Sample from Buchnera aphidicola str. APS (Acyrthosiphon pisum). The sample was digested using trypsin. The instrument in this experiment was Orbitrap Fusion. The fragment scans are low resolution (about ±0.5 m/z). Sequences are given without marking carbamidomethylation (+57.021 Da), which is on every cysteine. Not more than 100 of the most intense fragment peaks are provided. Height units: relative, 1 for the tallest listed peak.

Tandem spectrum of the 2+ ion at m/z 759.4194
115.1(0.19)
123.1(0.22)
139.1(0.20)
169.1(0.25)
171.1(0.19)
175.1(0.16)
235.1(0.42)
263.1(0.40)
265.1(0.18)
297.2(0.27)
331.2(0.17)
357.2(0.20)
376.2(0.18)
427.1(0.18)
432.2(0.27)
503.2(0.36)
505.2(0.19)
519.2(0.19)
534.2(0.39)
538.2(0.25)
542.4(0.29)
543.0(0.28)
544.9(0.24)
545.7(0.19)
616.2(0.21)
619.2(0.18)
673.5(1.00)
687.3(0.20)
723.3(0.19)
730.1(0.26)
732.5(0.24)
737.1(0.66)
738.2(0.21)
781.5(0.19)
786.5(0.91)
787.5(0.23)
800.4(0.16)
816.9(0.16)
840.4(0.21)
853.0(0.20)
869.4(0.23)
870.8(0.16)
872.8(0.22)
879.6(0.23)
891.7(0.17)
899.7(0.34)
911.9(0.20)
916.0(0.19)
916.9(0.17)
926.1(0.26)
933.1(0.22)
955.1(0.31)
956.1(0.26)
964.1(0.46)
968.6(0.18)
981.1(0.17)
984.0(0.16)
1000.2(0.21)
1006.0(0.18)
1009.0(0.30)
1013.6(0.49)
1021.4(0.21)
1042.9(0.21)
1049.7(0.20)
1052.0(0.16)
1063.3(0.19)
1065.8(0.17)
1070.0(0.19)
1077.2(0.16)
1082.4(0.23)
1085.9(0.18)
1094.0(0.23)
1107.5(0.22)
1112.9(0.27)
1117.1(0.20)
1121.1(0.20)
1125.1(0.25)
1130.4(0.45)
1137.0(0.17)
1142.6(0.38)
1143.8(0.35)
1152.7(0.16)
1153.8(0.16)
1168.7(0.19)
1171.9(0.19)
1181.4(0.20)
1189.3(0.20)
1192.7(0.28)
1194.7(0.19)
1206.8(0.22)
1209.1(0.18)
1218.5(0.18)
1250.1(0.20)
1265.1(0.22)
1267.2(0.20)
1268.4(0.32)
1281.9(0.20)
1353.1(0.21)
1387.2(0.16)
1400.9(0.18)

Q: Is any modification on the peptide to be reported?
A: No modifications to list.

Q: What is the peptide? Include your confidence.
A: DFIENILGLAGLSR
How sure: 0.99

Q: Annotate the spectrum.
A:
673.5  y7+
786.5  y8+
1013.6  y10+
235.1  a2+
263.1  b2+
1142.6  y11+
503.2  y5+
899.7  y9+
432.2  y4+
732.5  b6+
787.5  y8+ 13C
505.2  b4+
376.2  b3+
619.2  b5+
175.1  y1+

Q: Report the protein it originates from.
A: Flagellum-specific ATP synthase (fliI, P57178), residues 231 to 244.

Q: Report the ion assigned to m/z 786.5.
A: mz=786.5; ion=y8+; description=the last 8 residues (LGLAGLSR), charge 1+